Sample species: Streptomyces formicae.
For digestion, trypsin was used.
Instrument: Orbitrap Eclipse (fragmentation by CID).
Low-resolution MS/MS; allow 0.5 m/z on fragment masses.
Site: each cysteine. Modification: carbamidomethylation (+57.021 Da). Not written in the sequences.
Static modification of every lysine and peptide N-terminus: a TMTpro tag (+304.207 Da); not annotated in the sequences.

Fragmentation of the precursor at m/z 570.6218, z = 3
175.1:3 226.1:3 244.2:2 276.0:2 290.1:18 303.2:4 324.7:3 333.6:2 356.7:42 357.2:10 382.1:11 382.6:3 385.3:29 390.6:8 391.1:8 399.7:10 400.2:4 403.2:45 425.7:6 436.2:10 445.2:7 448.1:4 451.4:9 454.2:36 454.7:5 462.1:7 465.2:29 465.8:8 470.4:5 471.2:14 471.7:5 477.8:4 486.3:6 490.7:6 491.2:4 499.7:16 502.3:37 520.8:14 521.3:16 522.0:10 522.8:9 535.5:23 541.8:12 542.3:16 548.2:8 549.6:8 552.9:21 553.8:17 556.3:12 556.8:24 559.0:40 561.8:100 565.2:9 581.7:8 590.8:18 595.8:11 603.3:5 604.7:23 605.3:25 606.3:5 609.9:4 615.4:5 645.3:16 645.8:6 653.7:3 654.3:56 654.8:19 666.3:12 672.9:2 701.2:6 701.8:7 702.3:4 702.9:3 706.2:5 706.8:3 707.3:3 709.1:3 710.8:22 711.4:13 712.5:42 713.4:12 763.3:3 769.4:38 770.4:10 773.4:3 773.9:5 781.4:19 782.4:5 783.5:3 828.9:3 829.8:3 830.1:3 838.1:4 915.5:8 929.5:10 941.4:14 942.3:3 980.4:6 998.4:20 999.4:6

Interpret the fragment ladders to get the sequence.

In neutral form, the 3+ precursor at m/z 570.6218 has a mass of 1708.844 Da.

Series: y; read from: C-terminus; start: water plus a proton (19.018):
y1 175.1: +156.1 = R
y2 290.1: +115.0 = D
y3 403.2: +113.1 = L/I
y4 502.3: +99.1 = V
y5 615.4: +113.1 = L/I
y6 712.5: +97.1 = P
y7 769.4: +56.9 = G
y8 929.5: +160.1 = C(+57.02)
Delta mass, final y ion to intact peptide (MH+): 780.4 = an unassigned stretch

b ladder, read from the N-terminal end, beginning with a proton (1.007):
b1 436.2: +435.2 = M with the terminal +304.21
b2 565.2: +129.0 = E
b3 666.3: +101.1 = T
b4 781.4: +115.1 = D
b5 941.4: +160.0 = C(+57.02)
b6 998.4: +57.0 = G

Peptide matched to the spectrum: METDCGPIVLDR, computed mass 1708.845 Da. Caveat: nothing in these steps tells L from I.

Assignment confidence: confident
Matched peaks:
  654.3 b9^2
  403.2 y3
  712.5 y6
  356.7 y6^2
  769.4 y7
  502.3 y4
  385.3 y7^2 or y3-H2O
  465.2 y8^2
  604.7 b8^2
  710.8 b10^2
  998.4 b6
  781.4 b4
  290.1 y2
  499.7 b6^2
  645.3 b9-H2O^2
  941.4 b5
  666.3 b3
  713.4 y6+i
  595.8 b8-H2O^2
  929.5 y8
  436.2 b1
  770.4 y7+i
  522.8 y9^2
  565.2 b2
  548.2 b7^2
  999.4 b6+i
  980.4 b6-H2O
  782.4 b4+i
  615.4 y5
  942.3 b5+i
  763.3 b4-H2O
  175.1 y1